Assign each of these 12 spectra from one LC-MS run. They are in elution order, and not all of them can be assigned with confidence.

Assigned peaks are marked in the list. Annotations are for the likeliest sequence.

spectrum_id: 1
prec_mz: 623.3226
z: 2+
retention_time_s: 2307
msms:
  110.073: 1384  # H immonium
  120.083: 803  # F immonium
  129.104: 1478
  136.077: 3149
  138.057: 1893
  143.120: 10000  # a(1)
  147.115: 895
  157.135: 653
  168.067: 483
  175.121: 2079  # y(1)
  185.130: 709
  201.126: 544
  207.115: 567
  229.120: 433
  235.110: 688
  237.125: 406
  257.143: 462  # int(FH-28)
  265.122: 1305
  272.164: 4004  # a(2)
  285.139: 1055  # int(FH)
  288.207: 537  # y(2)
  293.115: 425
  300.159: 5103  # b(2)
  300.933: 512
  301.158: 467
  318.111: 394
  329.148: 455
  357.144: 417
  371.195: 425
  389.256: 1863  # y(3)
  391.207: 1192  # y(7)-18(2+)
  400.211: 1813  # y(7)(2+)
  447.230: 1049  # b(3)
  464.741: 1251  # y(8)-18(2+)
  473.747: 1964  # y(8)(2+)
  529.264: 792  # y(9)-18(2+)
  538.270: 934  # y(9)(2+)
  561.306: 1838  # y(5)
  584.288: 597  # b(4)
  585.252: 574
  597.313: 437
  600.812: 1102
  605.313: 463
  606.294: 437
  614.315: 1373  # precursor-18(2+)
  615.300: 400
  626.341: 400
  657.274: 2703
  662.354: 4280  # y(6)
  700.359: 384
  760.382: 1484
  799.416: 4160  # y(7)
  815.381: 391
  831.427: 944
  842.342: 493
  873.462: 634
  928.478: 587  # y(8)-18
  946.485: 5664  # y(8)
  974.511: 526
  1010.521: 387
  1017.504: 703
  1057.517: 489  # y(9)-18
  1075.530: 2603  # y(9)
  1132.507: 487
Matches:
1. [+57.0215]-IEFHTGDTLR (0.90)
Order taken from the database: G6-D7

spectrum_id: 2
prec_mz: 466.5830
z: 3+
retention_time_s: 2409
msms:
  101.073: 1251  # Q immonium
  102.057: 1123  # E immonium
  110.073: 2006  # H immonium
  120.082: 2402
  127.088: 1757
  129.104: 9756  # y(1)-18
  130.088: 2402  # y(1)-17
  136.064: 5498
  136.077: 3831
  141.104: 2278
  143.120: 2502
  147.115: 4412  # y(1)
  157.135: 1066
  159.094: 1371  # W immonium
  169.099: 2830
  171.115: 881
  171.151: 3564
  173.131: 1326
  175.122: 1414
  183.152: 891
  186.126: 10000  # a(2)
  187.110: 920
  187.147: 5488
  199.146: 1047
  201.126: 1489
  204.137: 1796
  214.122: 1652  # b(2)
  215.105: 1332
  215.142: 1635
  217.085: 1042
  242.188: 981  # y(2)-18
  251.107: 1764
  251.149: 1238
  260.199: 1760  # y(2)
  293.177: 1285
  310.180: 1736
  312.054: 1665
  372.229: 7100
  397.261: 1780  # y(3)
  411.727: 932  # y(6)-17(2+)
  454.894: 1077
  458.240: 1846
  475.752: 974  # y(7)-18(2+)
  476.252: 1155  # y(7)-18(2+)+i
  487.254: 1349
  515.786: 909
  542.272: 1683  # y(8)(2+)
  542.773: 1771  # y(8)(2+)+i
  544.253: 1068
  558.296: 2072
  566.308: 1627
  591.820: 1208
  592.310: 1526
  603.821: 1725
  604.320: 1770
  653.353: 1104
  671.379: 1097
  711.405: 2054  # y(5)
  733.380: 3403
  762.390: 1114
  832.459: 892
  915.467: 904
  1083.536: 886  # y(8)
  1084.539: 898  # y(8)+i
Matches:
1. NVVDEQWQHIK at M+2 (0.98)
Order taken from the database: N1-V2, D4-Q6, W7-Q8

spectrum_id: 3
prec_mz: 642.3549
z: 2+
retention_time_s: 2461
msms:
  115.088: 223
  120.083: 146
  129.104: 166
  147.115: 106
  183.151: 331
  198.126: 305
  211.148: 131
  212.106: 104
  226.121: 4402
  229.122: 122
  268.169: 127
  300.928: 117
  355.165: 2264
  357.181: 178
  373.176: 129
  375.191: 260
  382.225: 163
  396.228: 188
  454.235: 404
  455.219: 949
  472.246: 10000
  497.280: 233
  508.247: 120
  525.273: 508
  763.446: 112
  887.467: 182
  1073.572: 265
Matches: not identified

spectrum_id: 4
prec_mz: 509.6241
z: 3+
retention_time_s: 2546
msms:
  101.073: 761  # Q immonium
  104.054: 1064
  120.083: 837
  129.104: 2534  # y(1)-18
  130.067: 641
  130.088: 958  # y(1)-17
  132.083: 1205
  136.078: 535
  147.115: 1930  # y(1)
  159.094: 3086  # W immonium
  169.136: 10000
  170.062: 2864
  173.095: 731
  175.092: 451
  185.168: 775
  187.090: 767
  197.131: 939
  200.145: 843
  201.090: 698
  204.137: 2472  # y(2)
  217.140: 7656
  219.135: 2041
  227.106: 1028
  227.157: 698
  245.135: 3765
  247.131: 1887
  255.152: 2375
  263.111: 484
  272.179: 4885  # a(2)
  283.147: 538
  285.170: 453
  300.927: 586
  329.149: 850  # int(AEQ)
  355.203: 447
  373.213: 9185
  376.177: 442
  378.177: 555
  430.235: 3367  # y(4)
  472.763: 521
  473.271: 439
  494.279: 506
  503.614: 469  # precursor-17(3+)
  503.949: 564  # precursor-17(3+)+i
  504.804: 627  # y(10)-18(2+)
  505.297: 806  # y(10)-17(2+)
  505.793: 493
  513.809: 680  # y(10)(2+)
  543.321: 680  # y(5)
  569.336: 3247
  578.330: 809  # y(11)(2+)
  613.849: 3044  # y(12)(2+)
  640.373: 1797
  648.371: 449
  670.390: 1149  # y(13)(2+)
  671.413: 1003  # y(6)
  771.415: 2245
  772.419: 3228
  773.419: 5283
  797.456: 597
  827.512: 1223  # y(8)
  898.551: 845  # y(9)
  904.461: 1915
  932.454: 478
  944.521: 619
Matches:
1. WIAEQAGVKIPEGK at M+1 (0.99)
Order taken from the database: G7-V8, P11-E12

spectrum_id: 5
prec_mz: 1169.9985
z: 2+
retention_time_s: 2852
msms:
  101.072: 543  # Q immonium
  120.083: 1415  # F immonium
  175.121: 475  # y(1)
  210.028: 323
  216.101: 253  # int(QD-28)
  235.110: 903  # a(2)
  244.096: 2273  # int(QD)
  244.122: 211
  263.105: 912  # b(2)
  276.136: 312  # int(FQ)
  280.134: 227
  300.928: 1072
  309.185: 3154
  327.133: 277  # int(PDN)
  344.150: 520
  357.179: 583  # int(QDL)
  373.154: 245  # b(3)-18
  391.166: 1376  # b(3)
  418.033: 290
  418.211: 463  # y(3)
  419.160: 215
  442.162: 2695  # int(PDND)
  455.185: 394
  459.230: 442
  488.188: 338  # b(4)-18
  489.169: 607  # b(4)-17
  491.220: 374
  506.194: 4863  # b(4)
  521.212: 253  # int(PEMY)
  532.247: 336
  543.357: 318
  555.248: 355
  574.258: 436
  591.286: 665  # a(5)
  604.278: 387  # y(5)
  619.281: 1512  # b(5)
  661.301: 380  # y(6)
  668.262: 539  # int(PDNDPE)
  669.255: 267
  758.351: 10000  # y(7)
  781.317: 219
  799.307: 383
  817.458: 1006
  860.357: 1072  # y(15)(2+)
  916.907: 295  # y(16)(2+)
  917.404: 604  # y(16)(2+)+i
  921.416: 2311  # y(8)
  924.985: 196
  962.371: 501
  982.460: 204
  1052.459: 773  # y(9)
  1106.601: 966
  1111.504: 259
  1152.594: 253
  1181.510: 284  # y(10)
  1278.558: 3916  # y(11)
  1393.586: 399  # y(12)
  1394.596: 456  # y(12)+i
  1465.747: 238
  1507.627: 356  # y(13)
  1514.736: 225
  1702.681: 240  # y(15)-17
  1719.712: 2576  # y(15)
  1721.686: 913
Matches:
1. DFQDLPDNDPEMYPGGENER at M+1 (0.99)
Order taken from the database: D1-F2, P6-D7, G16-E17, N18-E19

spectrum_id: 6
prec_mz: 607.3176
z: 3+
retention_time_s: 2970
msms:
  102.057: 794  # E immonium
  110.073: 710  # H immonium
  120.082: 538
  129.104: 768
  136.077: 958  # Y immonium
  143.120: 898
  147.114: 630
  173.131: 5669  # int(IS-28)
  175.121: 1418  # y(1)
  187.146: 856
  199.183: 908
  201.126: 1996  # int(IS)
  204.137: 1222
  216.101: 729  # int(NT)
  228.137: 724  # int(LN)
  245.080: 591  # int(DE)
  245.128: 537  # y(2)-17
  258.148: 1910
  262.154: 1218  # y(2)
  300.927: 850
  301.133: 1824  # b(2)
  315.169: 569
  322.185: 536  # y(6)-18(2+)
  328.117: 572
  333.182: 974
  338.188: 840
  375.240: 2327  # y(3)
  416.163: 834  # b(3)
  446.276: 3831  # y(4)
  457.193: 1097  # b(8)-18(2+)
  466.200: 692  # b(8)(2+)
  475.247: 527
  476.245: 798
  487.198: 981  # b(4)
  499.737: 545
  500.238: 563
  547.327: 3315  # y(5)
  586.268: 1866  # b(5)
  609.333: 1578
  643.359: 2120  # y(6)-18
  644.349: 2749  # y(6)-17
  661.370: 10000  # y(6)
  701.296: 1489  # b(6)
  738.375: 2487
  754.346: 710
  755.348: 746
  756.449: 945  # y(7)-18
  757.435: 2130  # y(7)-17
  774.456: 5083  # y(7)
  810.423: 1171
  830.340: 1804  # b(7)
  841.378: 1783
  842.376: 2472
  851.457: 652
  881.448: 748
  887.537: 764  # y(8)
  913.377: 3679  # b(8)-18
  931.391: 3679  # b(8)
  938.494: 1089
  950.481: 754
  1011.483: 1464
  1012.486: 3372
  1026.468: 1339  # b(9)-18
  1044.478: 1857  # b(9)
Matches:
1. YHDAVDETLLNTAISR at M+2 (0.99)
Order taken from the database: Y1-H2

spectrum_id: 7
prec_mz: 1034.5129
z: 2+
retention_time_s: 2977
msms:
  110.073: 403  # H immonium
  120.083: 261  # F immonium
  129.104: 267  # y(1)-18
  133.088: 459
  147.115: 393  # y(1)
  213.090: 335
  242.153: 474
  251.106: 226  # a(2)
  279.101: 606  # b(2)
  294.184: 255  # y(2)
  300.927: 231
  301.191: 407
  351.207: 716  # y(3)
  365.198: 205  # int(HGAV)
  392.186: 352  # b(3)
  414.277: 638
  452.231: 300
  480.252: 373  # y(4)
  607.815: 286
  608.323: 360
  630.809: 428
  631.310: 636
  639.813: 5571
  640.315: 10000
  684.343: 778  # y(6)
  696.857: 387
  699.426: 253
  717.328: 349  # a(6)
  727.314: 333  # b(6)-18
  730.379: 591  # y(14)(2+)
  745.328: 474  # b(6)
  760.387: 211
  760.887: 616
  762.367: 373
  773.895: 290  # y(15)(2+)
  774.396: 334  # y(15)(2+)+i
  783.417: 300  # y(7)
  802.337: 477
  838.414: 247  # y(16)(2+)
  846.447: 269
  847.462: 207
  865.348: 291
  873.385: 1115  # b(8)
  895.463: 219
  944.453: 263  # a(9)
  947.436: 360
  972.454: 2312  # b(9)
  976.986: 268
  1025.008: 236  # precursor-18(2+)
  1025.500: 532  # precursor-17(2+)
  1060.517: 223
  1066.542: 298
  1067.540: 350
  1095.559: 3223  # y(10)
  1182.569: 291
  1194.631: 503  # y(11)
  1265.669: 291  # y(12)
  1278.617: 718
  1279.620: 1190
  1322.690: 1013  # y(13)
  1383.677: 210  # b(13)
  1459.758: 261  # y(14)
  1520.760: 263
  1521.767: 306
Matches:
1. DYIESHGAVPSQVGFEGFK at M+1 (0.99)
Order taken from the database: D1-Y2, P10-Q12, G14-F15

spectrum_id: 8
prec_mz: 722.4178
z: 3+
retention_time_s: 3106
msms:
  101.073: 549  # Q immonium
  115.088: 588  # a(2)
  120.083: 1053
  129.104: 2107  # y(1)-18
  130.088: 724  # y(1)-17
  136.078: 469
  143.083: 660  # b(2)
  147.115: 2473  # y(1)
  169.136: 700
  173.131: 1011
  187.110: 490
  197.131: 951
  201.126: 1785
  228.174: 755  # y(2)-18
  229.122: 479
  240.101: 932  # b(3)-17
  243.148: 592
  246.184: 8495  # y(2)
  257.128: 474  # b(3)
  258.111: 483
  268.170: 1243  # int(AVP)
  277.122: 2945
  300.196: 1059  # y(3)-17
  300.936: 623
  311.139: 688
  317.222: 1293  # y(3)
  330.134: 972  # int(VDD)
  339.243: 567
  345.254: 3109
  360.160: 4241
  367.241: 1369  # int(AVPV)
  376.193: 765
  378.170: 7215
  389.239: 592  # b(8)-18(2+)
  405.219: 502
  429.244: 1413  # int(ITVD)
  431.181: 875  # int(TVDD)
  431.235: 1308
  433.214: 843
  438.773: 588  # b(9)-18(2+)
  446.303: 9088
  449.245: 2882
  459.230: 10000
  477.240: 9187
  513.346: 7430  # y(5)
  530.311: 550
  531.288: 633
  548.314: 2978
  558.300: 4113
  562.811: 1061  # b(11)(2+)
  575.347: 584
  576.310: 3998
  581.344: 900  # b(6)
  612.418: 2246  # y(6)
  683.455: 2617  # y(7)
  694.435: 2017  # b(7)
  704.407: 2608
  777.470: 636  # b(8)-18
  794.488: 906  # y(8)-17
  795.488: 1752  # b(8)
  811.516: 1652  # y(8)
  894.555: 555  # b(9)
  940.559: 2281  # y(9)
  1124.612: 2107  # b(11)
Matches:
1. AANKPVITVDDVEQAVPVAVK at M+2 (0.99)
Order taken from the database: K4-V6, P17-V18

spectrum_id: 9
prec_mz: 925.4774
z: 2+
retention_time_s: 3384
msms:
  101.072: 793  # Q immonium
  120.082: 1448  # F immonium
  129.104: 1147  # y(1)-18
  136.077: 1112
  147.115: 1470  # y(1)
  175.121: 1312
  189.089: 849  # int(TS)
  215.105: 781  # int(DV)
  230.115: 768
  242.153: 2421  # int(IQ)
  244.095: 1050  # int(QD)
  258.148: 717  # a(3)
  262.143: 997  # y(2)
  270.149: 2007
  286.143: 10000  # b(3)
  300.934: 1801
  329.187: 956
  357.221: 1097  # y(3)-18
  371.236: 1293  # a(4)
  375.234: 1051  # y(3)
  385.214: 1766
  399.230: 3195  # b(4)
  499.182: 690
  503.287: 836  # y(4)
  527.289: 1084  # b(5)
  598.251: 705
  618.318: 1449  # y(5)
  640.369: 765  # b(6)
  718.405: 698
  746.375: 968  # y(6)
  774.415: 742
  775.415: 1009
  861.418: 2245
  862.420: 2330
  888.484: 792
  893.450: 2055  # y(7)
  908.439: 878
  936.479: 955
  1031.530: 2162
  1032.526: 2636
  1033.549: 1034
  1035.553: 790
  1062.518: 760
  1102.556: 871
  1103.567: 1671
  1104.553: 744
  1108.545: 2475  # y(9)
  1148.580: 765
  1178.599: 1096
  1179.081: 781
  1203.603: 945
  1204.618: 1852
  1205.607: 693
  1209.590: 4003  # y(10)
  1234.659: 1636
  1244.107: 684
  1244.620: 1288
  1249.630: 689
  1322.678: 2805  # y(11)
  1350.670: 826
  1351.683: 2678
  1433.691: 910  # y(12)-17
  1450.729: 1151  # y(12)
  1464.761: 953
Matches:
1. ADVIQLTSQFQDQLDK at M+1 (0.90)
Order taken from the database: A1-V3, S8-Q9

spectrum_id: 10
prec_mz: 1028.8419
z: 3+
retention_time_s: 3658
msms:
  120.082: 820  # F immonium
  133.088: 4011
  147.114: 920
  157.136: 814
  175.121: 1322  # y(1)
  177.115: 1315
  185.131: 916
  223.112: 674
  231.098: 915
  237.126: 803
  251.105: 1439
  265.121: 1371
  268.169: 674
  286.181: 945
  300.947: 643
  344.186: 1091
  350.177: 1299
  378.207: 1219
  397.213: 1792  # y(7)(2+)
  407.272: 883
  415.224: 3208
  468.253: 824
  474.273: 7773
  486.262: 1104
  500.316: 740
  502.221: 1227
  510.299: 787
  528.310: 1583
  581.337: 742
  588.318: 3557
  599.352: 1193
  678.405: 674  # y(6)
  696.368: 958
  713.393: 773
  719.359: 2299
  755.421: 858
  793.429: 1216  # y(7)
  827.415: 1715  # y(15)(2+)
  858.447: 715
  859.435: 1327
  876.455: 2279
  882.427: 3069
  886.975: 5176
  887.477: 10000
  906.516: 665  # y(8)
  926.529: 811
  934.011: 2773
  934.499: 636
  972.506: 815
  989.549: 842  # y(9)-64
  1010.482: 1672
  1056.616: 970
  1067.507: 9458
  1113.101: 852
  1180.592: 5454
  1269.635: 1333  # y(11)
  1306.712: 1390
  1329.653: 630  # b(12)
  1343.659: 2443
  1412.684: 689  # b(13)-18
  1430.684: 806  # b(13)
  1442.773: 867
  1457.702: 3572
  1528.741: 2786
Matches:
1. ITMNDIATHNAFTPGMVSEM[+15.9949]IDAFTIAR at M+1 (0.60)
2. anything else (0.40)

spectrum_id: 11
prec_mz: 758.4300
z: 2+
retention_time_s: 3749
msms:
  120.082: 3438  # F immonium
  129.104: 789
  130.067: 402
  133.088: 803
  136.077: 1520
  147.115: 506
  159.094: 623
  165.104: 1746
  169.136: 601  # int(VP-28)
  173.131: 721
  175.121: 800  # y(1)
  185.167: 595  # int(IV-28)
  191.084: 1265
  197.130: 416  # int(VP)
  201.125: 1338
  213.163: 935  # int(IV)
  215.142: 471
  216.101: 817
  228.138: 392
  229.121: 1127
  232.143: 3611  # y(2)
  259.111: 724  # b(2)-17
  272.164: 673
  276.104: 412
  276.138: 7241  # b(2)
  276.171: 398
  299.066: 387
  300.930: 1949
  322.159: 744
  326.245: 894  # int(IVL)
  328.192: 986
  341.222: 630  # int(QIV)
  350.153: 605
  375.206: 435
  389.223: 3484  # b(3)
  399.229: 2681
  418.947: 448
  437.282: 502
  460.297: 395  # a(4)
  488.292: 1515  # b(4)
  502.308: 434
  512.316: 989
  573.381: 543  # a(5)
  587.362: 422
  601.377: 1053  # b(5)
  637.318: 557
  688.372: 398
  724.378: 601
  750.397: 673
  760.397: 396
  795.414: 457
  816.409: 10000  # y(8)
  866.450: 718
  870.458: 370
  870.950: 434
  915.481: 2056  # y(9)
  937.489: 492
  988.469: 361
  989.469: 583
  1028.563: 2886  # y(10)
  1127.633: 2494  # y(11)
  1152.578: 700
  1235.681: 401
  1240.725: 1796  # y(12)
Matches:
1. FQIVLVPFAGPN[+0.9840]GR (0.98)
Order taken from the database: F1-Q2, P7-N12

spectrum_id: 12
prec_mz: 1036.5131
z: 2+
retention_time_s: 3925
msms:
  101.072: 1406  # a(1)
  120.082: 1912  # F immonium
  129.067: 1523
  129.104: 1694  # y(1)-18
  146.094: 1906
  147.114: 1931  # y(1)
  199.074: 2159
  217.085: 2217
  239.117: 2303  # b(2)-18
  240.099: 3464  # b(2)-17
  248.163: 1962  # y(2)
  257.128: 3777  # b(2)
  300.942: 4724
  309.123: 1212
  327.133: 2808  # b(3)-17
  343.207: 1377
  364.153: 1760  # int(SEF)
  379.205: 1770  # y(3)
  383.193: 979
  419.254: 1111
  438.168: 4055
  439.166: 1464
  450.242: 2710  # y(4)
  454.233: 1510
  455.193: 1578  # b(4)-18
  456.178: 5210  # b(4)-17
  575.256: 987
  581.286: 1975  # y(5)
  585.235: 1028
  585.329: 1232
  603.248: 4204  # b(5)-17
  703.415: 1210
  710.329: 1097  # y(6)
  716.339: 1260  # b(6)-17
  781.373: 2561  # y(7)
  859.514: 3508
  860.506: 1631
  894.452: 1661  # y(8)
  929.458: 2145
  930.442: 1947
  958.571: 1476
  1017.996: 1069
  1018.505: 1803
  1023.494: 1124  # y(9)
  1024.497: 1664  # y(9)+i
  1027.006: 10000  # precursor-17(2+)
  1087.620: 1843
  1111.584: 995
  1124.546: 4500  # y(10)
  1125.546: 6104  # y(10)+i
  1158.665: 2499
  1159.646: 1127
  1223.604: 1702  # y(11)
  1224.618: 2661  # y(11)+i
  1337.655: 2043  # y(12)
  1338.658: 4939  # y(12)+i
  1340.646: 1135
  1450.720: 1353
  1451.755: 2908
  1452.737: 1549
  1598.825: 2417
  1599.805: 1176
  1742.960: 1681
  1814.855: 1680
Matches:
1. QQSEFLNVTELAEMAMTK at M+2 (0.95)
Order taken from the database: S3-L6

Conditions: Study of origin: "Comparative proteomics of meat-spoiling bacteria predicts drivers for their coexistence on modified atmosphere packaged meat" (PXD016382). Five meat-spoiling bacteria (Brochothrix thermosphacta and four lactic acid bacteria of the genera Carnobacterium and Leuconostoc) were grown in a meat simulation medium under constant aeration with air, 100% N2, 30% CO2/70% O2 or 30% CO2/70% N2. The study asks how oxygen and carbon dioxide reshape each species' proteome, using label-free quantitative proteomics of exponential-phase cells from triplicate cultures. Cleavage enzyme: trypsin. MS2 spectra: HCD, acquired on Q Exactive HF-X.